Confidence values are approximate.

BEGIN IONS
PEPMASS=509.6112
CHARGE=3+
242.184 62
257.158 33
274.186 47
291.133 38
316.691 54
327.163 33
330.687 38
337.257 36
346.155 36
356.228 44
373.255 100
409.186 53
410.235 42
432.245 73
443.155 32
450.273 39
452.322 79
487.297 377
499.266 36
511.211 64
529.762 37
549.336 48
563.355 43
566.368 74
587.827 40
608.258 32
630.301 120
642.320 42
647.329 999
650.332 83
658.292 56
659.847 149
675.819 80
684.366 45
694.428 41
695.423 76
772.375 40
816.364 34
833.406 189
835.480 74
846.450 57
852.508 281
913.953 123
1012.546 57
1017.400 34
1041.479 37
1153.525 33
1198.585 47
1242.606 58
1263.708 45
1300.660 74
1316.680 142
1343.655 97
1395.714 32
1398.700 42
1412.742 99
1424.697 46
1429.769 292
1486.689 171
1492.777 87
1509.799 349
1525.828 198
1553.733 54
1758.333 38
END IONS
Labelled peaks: 274.186: y2+ +VR | 373.255: y3+ +V | 487.297: y4+ +N | 647.329: y5+ +C[Carbamidomethyl] | 833.406: y6+ +W | 1316.680: y10+ | 1429.769: y11+ +I | 452.322: b4+ | 566.368: b5+ +N | 694.428: b6+ +Q | 257.158: y2-NH3+ | 356.228: y3-NH3+ | 630.301: y5-NH3+ | 650.332: y10-NH3++ | 1412.742: y11-NH3+ | 549.336: b5-NH3+ | 432.245: b7-NH3++ | 242.184: int IK
Proposed peptides:
#1 PIKLNQWC[Carbamidomethyl]NVVR (prob. 0.99)
Chemical formula: C68H111N21O17S
Monoisotopic mass: 1525.8188 Da
Mass error: -4.6 ppm
Bond coverage: 9 of 11
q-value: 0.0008
Protein: Bifunctional glutamate/proline--tRNA ligase (EPRS1, P07814)
Position in protein: 1141-1152
Residues whose order the peaks leave open: K3-L4, V11-R12

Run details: Sampled organism(s): Homo sapiens. The study asks how hypoxia promotes glycolysis beyond HIF-1-driven transcription of glycolytic enzymes. Rate-limiting glycolytic enzymes were immunoprecipitated from Caco-2 intestinal epithelial cells kept in normoxia or hypoxia (1% O2), and their interactomes were analysed by mass spectrometry. Sample conditions: strain: Caco-2; material: cells. Digestion enzyme: trypsin. For these measurements the instrument was Q Exactive. Fragment peaks have been charge-reduced to 1+ wherever their charge could be determined.